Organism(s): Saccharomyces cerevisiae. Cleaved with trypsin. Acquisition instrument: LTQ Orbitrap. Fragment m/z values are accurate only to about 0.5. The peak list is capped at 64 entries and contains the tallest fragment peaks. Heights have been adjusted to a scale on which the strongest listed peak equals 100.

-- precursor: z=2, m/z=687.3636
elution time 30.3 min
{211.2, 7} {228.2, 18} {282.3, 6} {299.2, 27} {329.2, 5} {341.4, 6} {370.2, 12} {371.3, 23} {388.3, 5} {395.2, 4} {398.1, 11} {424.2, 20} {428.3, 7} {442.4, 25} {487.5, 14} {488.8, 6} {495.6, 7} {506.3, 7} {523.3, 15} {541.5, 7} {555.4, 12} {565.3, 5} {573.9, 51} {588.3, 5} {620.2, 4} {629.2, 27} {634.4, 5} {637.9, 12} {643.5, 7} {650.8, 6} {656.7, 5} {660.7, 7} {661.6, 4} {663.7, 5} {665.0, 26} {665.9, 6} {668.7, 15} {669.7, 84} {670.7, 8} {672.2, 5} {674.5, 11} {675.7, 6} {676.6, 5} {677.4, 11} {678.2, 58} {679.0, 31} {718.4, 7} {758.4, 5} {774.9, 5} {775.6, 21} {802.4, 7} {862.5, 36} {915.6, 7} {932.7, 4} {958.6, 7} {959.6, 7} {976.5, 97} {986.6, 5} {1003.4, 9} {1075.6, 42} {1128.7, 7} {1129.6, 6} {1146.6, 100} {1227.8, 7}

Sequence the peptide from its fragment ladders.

Neutral mass 1372.713 Da (precursor m/z 687.3636, 2+).

y ions, from the C-terminus, starting at water plus a proton (19.018):
y? 371.3: +352.3 = a gap, not read here
y? 442.4: +71.1 = A
y? 555.4: +113.0 = L/I
y? 718.4: +163.0 = Y
y? 775.6: +57.2 = G
y? 862.5: +86.9 = S
y? 976.5: +114.0 = N
y? 1075.6: +99.1 = V
y? 1146.6: +71.0 = A
From the last y ion to the whole peptide (MH+): 227.1 = maybe A + R, or K/Q + V, or L/I + N; order not shown

b fragments, read from the N-terminus, starting with one proton (1.007):
b2 228.2: +227.2 = maybe A + R, or K/Q + V, or L/I + N; order not shown
b3 299.2: +71.0 = A
b4 398.1: +98.9 = V
b? 932.7: +534.6 = a gap, not read here
b? 1003.4: +70.7 = A
b? 1227.8: +224.4 = maybe H + S; order not shown
What remains between the final b ion and the whole peptide (MH+, less water)? 127.9 = K/Q

What the steps support is [gap 227.2]AVNSGYLA[gap 224.4](K/Q); they leave the rest open. Read L as L or I.

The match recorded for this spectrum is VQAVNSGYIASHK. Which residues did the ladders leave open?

227.2 Da is VQ, whose residues add up to 227.127.
224.4 Da is SH, whose residues add up to 224.091.
Total: 1372.710 Da calculated, 1372.713 Da from the precursor.

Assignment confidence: 0.99
Annotated peaks:
- 211.2: b2-NH3
- 228.2: b2
- 282.3: b3-NH3
- 299.2: b3
- 370.2: a4
- 371.3: y3
- 388.3: y7 2+
- 398.1: b4
- 424.2: y4-H2O
- 442.4: y4
- 488.8: y9 2+
- 555.4: y5
- 573.9: y11 2+
- 637.9: y12 2+
- 678.2: prec-H2O 2+
- 718.4: y6
- 758.4: y7-NH3
- 775.6: y7
- 802.4: b8-NH3
- 862.5: y8
- 915.6: b9-NH3
- 932.7: b9
- 958.6: y9-H2O
- 959.6: y9-NH3
- 976.5: y9
- 986.6: b10-NH3
- 1003.4: b10
- 1075.6: y10
- 1128.7: y11-H2O
- 1146.6: y11
- 1227.8: b12